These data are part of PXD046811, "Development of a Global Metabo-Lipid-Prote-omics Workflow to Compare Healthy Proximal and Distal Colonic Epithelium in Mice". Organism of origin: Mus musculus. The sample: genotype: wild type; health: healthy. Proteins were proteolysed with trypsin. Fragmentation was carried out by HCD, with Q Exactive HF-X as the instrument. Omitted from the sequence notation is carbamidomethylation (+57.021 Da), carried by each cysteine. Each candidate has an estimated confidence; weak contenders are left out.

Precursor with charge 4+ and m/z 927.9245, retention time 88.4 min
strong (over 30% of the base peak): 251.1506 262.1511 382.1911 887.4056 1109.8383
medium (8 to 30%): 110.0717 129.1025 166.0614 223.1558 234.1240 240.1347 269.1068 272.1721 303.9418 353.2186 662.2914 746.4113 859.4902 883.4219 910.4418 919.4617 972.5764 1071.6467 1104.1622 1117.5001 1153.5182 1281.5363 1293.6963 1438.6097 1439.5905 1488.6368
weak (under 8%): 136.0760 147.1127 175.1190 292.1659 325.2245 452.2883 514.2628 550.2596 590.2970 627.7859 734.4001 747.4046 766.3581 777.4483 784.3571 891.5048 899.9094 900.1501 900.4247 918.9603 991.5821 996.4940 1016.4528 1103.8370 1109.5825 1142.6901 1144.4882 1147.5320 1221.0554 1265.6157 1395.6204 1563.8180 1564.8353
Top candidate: IHMPAALVSNLCDDKYNWYYHTEPQPGMDSR (confidence 90%)
Precursor mass error: +2.5 ppm
Intensity explained: 56%
Cleavages seen: 12 of 30
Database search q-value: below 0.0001
Source protein: Choline dehydrogenase, mitochondrial (Chdh, Q8BJ64)
Protein positions: 90-120
Protein's organism: Mus musculus
Marked peaks: 110.07 is Imm-H, 136.08 is Imm-Y, 175.12 is y1, 223.16 is a2, 240.13 is int PAA, 251.15 is b2, 262.15 is y2, 269.11 is int HM, 292.17 is int KY, 353.22 is int PAAL, 382.19 is b3, 452.29 is int PAALV, 627.79 is y11(2+), 662.29 is y6, 734.40 is b7, 887.41 is y8, 1016.45 is y9, 1109.84 is y28(3+), 1117.50 is y10, 1153.52 is y29(3+), 1281.54 is y20(2+), 1438.61 is y23(2+)